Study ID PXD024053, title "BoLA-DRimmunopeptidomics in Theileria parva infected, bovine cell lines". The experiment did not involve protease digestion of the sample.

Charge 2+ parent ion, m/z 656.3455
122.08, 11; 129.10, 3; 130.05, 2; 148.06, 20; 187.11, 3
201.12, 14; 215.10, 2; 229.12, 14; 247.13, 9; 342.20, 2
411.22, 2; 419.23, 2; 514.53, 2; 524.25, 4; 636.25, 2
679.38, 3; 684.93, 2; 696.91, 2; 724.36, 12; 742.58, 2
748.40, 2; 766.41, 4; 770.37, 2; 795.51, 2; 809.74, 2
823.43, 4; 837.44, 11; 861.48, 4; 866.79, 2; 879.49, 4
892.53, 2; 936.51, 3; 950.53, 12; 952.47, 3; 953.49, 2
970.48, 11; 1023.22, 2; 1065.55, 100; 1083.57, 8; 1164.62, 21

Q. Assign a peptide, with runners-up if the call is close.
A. DLISIHSLADVE (99%)

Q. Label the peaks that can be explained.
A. [(130.05, "y1-18"), (148.06, "y1"), (187.11, "DV-28 internal"), (201.12, "a2"), (215.10, "DV internal"), (229.12, "b2"), (247.13, "y2"), (342.20, "b3"), (411.22, "b4-18"), (679.38, "b6"), (748.40, "b7-18"), (766.41, "b7"), (770.37, "y7"), (861.48, "b8-18"), (879.49, "b8"), (950.53, "b9"), (952.47, "y9-18"), (970.48, "y9"), (1065.55, "b10"), (1083.57, "y10"), (1164.62, "b11")]

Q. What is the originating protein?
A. Lymphocyte antigen 75 (LY75, E1BC77), residues 396 to 407; number of other genes with the same peptide: 1.